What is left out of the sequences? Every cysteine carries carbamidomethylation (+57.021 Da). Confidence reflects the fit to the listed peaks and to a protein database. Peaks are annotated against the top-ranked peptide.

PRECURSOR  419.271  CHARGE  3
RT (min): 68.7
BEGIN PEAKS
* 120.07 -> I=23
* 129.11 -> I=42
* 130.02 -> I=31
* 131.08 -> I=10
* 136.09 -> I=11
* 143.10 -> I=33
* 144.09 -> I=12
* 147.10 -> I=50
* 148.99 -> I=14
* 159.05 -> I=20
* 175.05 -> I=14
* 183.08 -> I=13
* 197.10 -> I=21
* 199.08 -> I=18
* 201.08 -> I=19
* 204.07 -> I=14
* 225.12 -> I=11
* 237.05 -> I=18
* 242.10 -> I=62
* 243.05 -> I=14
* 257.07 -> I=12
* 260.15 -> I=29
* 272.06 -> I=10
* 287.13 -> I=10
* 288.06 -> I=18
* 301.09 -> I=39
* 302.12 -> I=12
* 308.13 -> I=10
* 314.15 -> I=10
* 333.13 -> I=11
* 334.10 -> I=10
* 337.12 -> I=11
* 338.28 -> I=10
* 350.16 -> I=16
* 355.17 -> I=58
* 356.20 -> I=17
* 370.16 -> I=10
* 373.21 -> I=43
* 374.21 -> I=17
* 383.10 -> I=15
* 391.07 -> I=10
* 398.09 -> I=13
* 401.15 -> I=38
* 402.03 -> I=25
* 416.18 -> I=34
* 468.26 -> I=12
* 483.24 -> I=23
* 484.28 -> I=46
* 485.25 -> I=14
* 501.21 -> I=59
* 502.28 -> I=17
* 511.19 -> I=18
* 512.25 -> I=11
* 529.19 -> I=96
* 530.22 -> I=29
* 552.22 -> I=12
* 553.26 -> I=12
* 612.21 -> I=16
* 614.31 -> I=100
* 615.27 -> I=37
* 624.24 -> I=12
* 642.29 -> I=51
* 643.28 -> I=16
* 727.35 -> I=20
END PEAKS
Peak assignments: 147.10 is y1+ +K, 260.15 is y2+ +L, 373.21 is y3+ +L, 501.21 is y4+ +Q, 614.31 is y5+ +L, 308.13 is y5++, 727.35 is y6+ +L, 287.13 is b3+ +KSA, 416.18 is b4+ +E, 529.19 is b5+ +L, 642.29 is b6+ +L, 129.11 is y1-H2O+, 242.10 is y2-H2O+, 355.17 is y3-H2O+, 483.24 is y4-H2O+, 398.09 is b4-H2O+, 511.19 is b5-H2O+, 624.24 is b6-H2O+, 502.28 is y4+ 13C, 530.22 is b5+ 13C, 615.27 is y5+ 13C, 643.28 is b6+ 13C
Ranked matches:
1. KSAELLLQLLK (0.99)
Molecular formula: C58H106N14O16 | Theoretical neutral mass: 1254.7911 Da | Explained intensity: 54% | Neutral mass: 1254.791 Da

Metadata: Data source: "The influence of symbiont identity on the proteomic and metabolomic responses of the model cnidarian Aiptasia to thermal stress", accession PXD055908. Sample organism: Exaiptasia diaphana. Sample conditions: material: host tissue fraction (symbionts removed). Cleavage enzyme: trypsin. MS/MS on Orbitrap Fusion Lumos, fragmentation by HCD. Fragments were measured at unit resolution, so match them within 0.5 m/z.